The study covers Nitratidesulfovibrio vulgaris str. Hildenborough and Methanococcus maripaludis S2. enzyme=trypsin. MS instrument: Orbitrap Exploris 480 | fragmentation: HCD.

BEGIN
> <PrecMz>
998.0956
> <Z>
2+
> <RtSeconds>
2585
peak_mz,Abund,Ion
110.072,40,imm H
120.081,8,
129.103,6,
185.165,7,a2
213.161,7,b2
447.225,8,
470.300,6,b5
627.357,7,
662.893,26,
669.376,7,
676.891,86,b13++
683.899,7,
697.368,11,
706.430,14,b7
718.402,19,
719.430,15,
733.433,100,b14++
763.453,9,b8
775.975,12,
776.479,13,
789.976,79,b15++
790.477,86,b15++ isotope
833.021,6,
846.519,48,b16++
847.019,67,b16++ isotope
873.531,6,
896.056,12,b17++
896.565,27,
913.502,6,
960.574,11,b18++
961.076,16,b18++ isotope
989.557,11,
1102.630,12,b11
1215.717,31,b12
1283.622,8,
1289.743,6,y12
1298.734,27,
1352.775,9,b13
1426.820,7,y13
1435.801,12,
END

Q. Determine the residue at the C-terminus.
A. G = glycine.

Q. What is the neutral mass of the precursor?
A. It is 1994.177 Da, since (m/z − 1.00728) × 2 gives that value.

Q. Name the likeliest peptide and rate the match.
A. VLSLGVHGPLELHLILVEG
Est. probability: 99%
Probable second peptide in the scan: GLFELHGDETPLILTLAR, charge 2, m/z 998.06; its peaks: 447.225 b4, 697.368 b6, 1298.734 y12, 1435.801 y13